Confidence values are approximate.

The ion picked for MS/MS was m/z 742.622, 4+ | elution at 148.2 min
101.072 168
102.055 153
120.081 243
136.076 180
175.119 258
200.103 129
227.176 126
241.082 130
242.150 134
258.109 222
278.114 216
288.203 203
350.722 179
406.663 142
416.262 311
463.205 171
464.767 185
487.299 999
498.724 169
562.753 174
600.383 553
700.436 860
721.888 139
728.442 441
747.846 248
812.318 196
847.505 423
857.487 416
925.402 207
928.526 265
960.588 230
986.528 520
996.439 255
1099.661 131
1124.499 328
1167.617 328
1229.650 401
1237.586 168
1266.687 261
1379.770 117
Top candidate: GRYC(cam)M(ox)QLAQIQEMIGSVEEQLAQLR - firm
Chemical formula: C124H207N37O41S3
Matched intensity: 65%
Bonds covered: 15 of 24
From protein: Keratin, type I cytoskeletal 14 (KRT14, P02533)
Residues: 364-388
Precursor neutral mass: 2966.459 Da
Residues whose order the peaks leave open: G1-Q6, Q11-E12, M13-I14, G15-V17
Ions assigned:
m/z 101.072: imm(Q)
m/z 102.055: imm(E)
m/z 136.076: imm(Y)
m/z 175.119: y1
m/z 200.103: internal AQ
m/z 242.150: internal QL
m/z 258.109: internal QE
m/z 288.203: y2
m/z 406.663: b6^2+
m/z 416.262: y3
m/z 463.205: b7^2+
m/z 487.299: y4
m/z 498.724: b8^2+
m/z 562.753: b9^2+
m/z 600.383: y5
m/z 728.442: y6
m/z 747.846: b12^2+
m/z 812.318: b6
m/z 857.487: y7
m/z 925.402: b7
m/z 986.528: y8
m/z 996.439: b8
m/z 1124.499: b9
m/z 1229.650: y11
m/z 1237.586: b10

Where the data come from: This one is from Homo sapiens. The sample: material: stimulated saliva; extract: LysC and trypsin digest; method: nano-LC C18 reversed phase, Q Exactive HF, top12 DDA HCD. Proteins were subjected to digestion with trypsin. The data were collected using HCD fragmentation.